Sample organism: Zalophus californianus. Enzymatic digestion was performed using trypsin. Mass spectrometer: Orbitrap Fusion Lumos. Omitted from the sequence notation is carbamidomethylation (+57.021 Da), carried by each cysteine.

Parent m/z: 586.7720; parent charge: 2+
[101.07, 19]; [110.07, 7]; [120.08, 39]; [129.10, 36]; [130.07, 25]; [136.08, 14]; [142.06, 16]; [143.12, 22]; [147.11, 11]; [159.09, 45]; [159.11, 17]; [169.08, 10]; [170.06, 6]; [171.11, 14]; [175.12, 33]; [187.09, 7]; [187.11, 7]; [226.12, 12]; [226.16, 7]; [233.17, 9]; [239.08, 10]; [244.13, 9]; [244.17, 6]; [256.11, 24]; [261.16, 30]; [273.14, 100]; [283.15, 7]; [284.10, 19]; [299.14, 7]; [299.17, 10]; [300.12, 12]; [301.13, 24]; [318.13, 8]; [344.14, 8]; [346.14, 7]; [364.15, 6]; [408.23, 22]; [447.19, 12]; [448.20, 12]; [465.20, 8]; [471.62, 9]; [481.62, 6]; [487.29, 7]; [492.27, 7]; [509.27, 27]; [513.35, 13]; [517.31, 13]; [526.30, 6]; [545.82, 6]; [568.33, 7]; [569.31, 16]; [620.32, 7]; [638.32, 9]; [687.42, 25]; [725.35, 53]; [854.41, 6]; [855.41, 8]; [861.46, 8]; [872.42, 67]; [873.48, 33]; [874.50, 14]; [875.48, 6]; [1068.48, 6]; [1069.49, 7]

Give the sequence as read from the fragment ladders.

With m/z 586.7720 and charge 2+, the precursor has a neutral mass of 1171.529 Da.

Beginning at water plus a proton (19.018), read the y ions from the C-terminus:
y1 147.11: +128.09 = K
y2 261.16: +114.05 = N
y3 408.23: +147.07 = F
y4 509.27: +101.04 = T
y5 638.32: +129.05 = E
y6 725.35: +87.03 = S
y7 872.42: +147.07 = F
Difference between MH+ and the last y ion: 300.12 = a gap consistent with H + Y, or N + W

b ions in order from the N-terminus, measured from a proton (1.007):
b2 301.13: +300.12 = a gap consistent with H + Y, or N + W
b3 448.20: +147.07 = F

Putting the steps together: {300.12}FSETFNK. This is not a full sequence.

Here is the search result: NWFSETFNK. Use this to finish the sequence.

Gap 300.12 -> NW (300.122)
Peptide mass: 1171.530 Da (calculated).

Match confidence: 99%
Annotation: {"y1": 147.11, "y2": 261.16, "y3": 408.23, "y4": 509.27, "y5": 638.32, "y6": 725.35, "y7": 872.42, "b2": 301.13, "b3": 448.20, "y1-18": 129.10, "y2-17": 244.13, "y7-18": 854.41, "b2-17": 284.10, "a2": 273.14, "int. SET-18": 300.12, "int. SET": 318.13, "int. FSE-18": 346.14, "int. FSE": 364.15, "int. FSET": 465.20, "imm. F": 120.08, "imm. W": 159.09}